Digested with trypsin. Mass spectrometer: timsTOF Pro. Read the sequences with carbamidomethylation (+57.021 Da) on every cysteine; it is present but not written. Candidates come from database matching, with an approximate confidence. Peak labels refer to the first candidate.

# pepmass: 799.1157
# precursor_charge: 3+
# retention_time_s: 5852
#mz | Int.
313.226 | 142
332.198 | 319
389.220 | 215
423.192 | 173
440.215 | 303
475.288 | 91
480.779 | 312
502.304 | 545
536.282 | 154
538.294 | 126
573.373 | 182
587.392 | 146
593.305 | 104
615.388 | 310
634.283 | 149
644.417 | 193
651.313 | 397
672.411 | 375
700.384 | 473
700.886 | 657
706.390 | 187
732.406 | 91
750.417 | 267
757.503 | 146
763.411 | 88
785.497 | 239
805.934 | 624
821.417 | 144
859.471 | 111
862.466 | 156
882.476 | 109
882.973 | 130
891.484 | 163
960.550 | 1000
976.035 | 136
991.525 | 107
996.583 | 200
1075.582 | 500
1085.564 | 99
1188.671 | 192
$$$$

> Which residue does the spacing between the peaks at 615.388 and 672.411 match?
The two peaks differ by 57.023; this matches glycine (G), residue mass 57.021.

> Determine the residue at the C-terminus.
K (lysine).

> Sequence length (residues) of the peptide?
22 residues in total.

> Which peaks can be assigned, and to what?
475.288 -> y4, 750.417 -> y6 +FQ, 960.550 -> y8 +PI, 480.779 -> y8²⁺, 1075.582 -> y9 +D, 538.294 -> y9²⁺, 1188.671 -> y10 +I, 700.384 -> y12²⁺ +PN, 805.934 -> y14²⁺ +PN, 862.466 -> y15²⁺ +L, 976.035 -> y18²⁺ +GIG, 332.198 -> b3 +AIF, 502.304 -> b5 +LG, 615.388 -> b6 +I, 672.411 -> b7 +G, 785.497 -> b8 +L, 996.583 -> b10 +PN, 732.406 -> y6-H2O, 882.476 -> y16-NH3²⁺, 587.392 -> a6, 644.417 -> a7, 757.503 -> a8, 389.220 -> int(IFQ), 440.215 -> int(PNID), 536.282 -> int(PNPNI), 651.313 -> int(PNPNID), 700.886 -> y12²⁺ iso1, 882.973 -> y16-NH3²⁺ iso1

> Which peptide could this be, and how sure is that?
AIFLGIGLPNPNIDPIFQNLTK
Confidence in the match: 99%
Alternatives: -

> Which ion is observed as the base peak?
m/z 960.550: y8, the last 8 residues (PIFQNLTK), charge 1+.